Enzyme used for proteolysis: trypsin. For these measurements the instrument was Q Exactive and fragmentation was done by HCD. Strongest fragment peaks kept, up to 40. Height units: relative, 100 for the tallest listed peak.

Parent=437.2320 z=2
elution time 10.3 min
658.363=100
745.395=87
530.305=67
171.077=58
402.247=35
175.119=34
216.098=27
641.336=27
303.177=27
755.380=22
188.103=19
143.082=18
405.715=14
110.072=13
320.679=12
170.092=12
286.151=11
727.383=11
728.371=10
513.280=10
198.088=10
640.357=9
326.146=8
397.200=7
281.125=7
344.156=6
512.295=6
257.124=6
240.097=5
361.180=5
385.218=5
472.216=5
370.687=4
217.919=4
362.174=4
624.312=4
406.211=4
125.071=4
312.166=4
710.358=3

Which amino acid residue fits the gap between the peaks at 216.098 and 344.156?
Peak-to-peak difference 128.058; matches glutamine (Q), residue mass 128.059.

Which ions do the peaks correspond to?
175.12 (y1 +R) | 303.18 (y2 +Q) | 402.25 (y3 +V) | 530.31 (y4 +Q) | 658.36 (y5 +Q) | 745.40 (y6 +S) | 216.10 (b2 +[Carbamidomethyl]-AS) | 344.16 (b3 +Q) | 472.22 (b4 +Q) | 286.15 (y2-NH3) | 385.22 (y3-NH3) | 512.30 (y4-H2O) | 513.28 (y4-NH3) | 641.34 (y5-NH3) | 727.38 (y6-H2O) | 728.37 (y6-NH3) | 198.09 (b2-H2O) | 326.15 (b3-H2O) | 188.10 (a2) | 257.12 (int(QQ))

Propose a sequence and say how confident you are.
[Carbamidomethyl]-ASQQVQR
Assignment confidence: 0.90
Also possible: none

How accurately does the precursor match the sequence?
theoretical_mz=437.2305; error=+3.5 ppm.

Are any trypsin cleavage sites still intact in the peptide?
There are none.

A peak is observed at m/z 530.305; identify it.
Identity of m/z 530.305: y4 - the last 4 residues (QVQR), charge 1+.

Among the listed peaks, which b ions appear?
b2, b3 and b4.